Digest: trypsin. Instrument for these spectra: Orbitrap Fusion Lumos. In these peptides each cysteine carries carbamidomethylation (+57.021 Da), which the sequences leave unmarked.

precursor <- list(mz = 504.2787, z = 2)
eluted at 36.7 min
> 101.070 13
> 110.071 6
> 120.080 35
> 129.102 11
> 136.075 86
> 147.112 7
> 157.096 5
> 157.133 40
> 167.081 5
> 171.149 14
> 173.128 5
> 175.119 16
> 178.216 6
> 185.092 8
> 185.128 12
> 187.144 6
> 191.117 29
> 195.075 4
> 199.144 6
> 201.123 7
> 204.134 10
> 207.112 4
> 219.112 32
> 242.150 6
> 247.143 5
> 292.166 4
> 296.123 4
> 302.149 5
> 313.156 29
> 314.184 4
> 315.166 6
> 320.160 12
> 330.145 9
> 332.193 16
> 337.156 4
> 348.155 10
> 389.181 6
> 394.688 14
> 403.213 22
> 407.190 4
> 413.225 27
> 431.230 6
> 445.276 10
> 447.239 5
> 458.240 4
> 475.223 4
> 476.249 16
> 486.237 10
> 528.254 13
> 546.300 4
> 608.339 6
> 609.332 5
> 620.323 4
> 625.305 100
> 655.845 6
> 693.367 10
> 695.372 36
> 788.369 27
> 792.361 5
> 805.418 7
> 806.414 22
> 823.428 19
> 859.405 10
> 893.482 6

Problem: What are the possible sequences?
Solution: {"ALQSYIQGK": "near certain, 99%"}

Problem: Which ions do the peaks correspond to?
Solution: 147.11 = y1, 204.13 = y2, 332.19 = y3, 445.28 = y4, 608.34 = y5, 695.37 = y6, 823.43 = y7, 185.13 = b2, 129.10 = y1-H2O, 314.18 = y3-H2O, 315.17 = y3-NH3, 805.42 = y7-H2O, 403.21 = y7-H2O 2+, 157.13 = a2, 101.07 = immonium Q, 136.08 = immonium Y

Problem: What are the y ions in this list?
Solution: y1, y2, y3, y4, y5, y6 and y7.

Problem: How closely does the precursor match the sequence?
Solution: m/z calculated: 504.2796. Resulting error: -1.9 ppm.